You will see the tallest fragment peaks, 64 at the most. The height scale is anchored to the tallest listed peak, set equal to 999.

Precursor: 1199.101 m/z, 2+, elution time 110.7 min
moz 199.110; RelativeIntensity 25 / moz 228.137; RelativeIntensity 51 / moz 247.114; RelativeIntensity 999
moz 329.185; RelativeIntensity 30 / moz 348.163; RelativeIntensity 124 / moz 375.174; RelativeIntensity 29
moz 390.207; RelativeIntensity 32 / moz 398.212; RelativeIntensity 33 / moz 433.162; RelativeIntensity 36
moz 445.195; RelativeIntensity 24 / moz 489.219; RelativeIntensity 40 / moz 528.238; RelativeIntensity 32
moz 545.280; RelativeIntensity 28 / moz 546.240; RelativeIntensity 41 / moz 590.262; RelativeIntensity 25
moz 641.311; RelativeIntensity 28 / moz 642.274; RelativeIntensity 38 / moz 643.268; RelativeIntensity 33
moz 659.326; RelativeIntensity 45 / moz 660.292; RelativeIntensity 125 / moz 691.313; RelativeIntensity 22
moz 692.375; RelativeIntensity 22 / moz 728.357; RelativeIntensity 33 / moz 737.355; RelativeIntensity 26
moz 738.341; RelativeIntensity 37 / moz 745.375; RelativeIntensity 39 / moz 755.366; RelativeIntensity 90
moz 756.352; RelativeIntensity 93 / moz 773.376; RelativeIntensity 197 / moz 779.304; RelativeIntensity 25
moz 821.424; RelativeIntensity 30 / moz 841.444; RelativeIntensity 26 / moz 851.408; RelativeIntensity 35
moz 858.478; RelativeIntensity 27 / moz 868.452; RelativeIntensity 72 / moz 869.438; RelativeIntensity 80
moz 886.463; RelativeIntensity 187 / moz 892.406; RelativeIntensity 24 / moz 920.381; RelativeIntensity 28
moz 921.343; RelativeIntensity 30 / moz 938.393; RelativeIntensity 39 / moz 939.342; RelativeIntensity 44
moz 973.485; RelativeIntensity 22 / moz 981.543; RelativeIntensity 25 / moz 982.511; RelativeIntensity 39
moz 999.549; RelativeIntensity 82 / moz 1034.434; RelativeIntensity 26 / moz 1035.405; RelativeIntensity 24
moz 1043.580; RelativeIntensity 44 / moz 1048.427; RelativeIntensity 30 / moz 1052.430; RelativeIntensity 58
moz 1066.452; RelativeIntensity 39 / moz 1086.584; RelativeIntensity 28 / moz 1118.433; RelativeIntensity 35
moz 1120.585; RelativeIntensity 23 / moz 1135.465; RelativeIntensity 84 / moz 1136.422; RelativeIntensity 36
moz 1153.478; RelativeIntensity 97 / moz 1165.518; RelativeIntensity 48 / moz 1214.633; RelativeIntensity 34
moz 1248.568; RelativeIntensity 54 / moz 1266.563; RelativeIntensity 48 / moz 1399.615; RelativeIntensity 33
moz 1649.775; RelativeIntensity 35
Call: FIEVMQGSEQQWIEFGGNAVK
How sure: 0.90
Alternatives: none found
Modified residues: none | Theoretical neutral mass: 2396.1471 Da | Share of listed intensity explained: 4% | From protein: RNA-binding protein 12B (RBM12B, Q8IXT5) | Residues: 222-242 | Species: Homo sapiens | Precursor neutral mass: 2396.187 Da | Residues the ladder does not order: F1-E3, V4-Q6, G7-S8, E9-Q11, W12-I13, F15-K21
Ion assignments:
moz 199.110; RelativeIntensity 25; ann ? / moz 228.137; RelativeIntensity 51; ann ? / moz 247.114; RelativeIntensity 999; ann ?
moz 329.185; RelativeIntensity 30; ann ? / moz 348.163; RelativeIntensity 124; ann ? / moz 375.174; RelativeIntensity 29; ann ?
moz 390.207; RelativeIntensity 32; ann b3 / moz 398.212; RelativeIntensity 33; ann ? / moz 433.162; RelativeIntensity 36; ann ?
moz 445.195; RelativeIntensity 24; ann ? / moz 489.219; RelativeIntensity 40; ann ? / moz 528.238; RelativeIntensity 32; ann ?
moz 545.280; RelativeIntensity 28; ann ? / moz 546.240; RelativeIntensity 41; ann ? / moz 590.262; RelativeIntensity 25; ann ?
moz 641.311; RelativeIntensity 28; ann ? / moz 642.274; RelativeIntensity 38; ann ? / moz 643.268; RelativeIntensity 33; ann ?
moz 659.326; RelativeIntensity 45; ann ? / moz 660.292; RelativeIntensity 125; ann ? / moz 691.313; RelativeIntensity 22; ann ?
moz 692.375; RelativeIntensity 22; ann y7 / moz 728.357; RelativeIntensity 33; ann ? / moz 737.355; RelativeIntensity 26; ann ?
moz 738.341; RelativeIntensity 37; ann ? / moz 745.375; RelativeIntensity 39; ann ? / moz 755.366; RelativeIntensity 90; ann ?
moz 756.352; RelativeIntensity 93; ann ? / moz 773.376; RelativeIntensity 197; ann ? / moz 779.304; RelativeIntensity 25; ann ?
moz 821.424; RelativeIntensity 30; ann y8 / moz 841.444; RelativeIntensity 26; ann ? / moz 851.408; RelativeIntensity 35; ann ?
moz 858.478; RelativeIntensity 27; ann ? / moz 868.452; RelativeIntensity 72; ann ? / moz 869.438; RelativeIntensity 80; ann ?
moz 886.463; RelativeIntensity 187; ann ? / moz 892.406; RelativeIntensity 24; ann b8 / moz 920.381; RelativeIntensity 28; ann ?
moz 921.343; RelativeIntensity 30; ann ? / moz 938.393; RelativeIntensity 39; ann ? / moz 939.342; RelativeIntensity 44; ann ?
moz 973.485; RelativeIntensity 22; ann ? / moz 981.543; RelativeIntensity 25; ann ? / moz 982.511; RelativeIntensity 39; ann ?
moz 999.549; RelativeIntensity 82; ann ? / moz 1034.434; RelativeIntensity 26; ann ? / moz 1035.405; RelativeIntensity 24; ann ?
moz 1043.580; RelativeIntensity 44; ann ? / moz 1048.427; RelativeIntensity 30; ann ? / moz 1052.430; RelativeIntensity 58; ann ?
moz 1066.452; RelativeIntensity 39; ann ? / moz 1086.584; RelativeIntensity 28; ann ? / moz 1118.433; RelativeIntensity 35; ann ?
moz 1120.585; RelativeIntensity 23; ann y10 / moz 1135.465; RelativeIntensity 84; ann ? / moz 1136.422; RelativeIntensity 36; ann ?
moz 1153.478; RelativeIntensity 97; ann ? / moz 1165.518; RelativeIntensity 48; ann ? / moz 1214.633; RelativeIntensity 34; ann ?
moz 1248.568; RelativeIntensity 54; ann ? / moz 1266.563; RelativeIntensity 48; ann ? / moz 1399.615; RelativeIntensity 33; ann ?
moz 1649.775; RelativeIntensity 35; ann y15

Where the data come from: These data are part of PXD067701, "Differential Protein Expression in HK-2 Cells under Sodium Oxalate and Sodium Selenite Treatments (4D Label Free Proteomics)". Organism(s): Homo sapiens. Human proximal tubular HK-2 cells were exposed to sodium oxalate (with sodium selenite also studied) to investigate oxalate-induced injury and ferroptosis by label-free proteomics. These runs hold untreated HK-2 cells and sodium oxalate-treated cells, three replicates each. Sample conditions: strain: HK-2; material: cells. Digestion was done with trypsin. Instrument: Q Exactive; fragmentation: HCD.